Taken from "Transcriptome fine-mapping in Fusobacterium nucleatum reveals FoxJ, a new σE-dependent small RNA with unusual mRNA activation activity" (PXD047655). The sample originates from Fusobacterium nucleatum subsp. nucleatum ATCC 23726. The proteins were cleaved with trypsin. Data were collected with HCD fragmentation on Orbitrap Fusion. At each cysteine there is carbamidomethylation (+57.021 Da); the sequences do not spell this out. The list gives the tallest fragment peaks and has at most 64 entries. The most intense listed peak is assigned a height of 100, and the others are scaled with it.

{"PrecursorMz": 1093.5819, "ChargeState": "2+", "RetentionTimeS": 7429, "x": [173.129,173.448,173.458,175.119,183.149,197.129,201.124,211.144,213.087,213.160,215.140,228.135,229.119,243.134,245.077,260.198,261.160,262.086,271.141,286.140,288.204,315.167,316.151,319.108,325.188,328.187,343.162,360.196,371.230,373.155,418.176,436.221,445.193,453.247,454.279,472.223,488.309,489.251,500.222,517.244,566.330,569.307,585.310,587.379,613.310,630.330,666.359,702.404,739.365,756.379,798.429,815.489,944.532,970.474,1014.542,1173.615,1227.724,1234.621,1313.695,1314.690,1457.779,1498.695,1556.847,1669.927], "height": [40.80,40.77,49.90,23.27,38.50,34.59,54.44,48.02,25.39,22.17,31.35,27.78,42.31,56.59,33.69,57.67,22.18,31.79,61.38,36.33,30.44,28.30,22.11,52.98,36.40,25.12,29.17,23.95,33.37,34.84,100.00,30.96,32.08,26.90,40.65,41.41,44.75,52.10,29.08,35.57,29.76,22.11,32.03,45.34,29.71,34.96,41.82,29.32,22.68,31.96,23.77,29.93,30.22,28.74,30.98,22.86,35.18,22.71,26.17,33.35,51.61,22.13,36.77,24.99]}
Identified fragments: 260.20 y2 | 488.31 y4 | 587.38 y5 | 702.40 y6 | 815.49 y7 | 944.53 y8 | 1227.72 y11 | 1457.78 y13 | 1556.85 y14 | 1669.93 y15 | 271.14 b3 | 418.18 b4 | 517.24 b5 | 630.33 b6 | 371.23 y3-H2O | 453.25 b5-CH4SO | 500.22 b5-NH3 | 566.33 b6-CH4SO | 489.25 a5 | 286.14 int. DGL | 319.11 int. GNM(+15.99) | 328.19 int. LVD | 360.20 int. M(+15.99)VL
ID: VGNM(+15.99)VLVDDGLLELDVVEIK, 99%
Modifications: oxidation on M4; Chemical formula: C96H164N22O33S; Explained intensity: 41%; Bond coverage: 12 of 19; From protein: Pyruvate kinase (pyk, D5RFQ4); Neutral mass: 2185.149 Da; Order not shown by the fragments: V1-N3, G10-L12, V17-E18, I19-K20